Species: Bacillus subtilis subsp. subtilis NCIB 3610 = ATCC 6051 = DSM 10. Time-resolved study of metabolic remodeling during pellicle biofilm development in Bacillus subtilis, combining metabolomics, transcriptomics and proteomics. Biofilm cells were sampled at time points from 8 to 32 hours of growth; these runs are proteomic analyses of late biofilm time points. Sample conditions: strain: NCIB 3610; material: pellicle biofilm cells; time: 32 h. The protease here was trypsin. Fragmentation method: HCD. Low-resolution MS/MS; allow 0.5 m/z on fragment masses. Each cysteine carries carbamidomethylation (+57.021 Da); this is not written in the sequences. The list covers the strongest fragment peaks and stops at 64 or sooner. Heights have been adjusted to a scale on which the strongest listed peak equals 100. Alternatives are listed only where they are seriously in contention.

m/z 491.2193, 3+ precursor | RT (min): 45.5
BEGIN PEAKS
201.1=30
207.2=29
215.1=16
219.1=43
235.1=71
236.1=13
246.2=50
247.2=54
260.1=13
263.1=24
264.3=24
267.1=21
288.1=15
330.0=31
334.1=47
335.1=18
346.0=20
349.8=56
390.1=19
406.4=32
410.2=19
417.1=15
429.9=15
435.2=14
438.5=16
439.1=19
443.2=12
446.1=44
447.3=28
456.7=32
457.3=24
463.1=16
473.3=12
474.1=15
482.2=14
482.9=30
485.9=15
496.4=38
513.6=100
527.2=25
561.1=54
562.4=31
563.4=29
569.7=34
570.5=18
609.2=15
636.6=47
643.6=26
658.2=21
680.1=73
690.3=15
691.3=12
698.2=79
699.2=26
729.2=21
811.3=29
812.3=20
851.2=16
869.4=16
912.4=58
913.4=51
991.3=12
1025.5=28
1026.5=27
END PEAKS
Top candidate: DAFFDFAMHSQR [confident]
Precursor mass error: +0.7 ppm
Bond coverage: 8 of 11
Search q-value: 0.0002
Species: Bacillus subtilis
Order not shown by the fragments: D1-A2, S10-R12
Fragment ions:
mz,ion
334.1,b3
390.1,y3
439.1,y7(2+)
463.1,b4-H2O
473.3,b8(2+)
496.4,y8(2+)
527.2,y4
569.7,y9(2+)
643.6,y10(2+)
658.2,y5
729.2,y6
991.3,y8